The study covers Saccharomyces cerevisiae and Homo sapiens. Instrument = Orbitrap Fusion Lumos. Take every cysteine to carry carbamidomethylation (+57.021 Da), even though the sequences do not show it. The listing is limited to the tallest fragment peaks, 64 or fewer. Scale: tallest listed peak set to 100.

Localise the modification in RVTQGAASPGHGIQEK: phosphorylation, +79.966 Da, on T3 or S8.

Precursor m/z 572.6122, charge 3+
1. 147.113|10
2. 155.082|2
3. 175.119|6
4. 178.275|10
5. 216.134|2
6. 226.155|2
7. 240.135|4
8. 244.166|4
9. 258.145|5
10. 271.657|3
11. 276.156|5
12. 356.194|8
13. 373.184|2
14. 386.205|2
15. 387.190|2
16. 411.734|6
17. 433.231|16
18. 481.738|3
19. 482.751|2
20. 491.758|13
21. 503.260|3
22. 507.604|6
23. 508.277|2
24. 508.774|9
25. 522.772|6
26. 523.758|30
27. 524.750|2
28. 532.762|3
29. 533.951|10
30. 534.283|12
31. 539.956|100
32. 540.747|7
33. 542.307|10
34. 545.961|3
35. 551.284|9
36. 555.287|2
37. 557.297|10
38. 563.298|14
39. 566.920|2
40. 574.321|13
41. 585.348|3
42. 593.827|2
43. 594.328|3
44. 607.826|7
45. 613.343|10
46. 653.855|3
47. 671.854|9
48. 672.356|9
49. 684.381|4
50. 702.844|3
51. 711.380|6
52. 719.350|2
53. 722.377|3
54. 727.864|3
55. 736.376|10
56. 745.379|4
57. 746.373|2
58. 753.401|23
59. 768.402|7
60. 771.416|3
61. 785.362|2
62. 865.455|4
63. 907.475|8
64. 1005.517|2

S8 bears the modification, and the peptide is RVTQGAAS(+79.97)PGHGIQEK. The ion evidence from b5 at 542.307, b6 at 613.343 and b7 at 684.381 matches a modified S8 and not a modification on T3.

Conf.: confident, 99%
Labelled peaks: 147.113 = y1; 276.156 = y2; 574.321 = y5; 711.380 = y6; 356.194 = y6^2+; 768.402 = y7; 865.455 = y8; 433.231 = y8^2+; 542.307 = b5; 271.657 = b5^2+; 613.343 = b6; 684.381 = b7; 785.362 = b15^2+; 258.145 = y2-H2O; 386.205 = y3-H2O; 387.190 = y3-NH3; 557.297 = y5-NH3; 1005.517 = y10-H3PO4; 503.260 = y10-H3PO4^2+; 753.401 = b8-H3PO4; 907.475 = b10-H3PO4; 522.772 = b11-H3PO4^2+; 551.284 = b12-H3PO4^2+; 607.826 = b13-H3PO4^2+; 671.854 = b14-H3PO4^2+; 736.376 = b15-H3PO4^2+; 585.348 = a6; 539.956 = precursor-H3PO4^3+; 155.082 = int. PG; 672.356 = b14-H3PO4^2+ iso1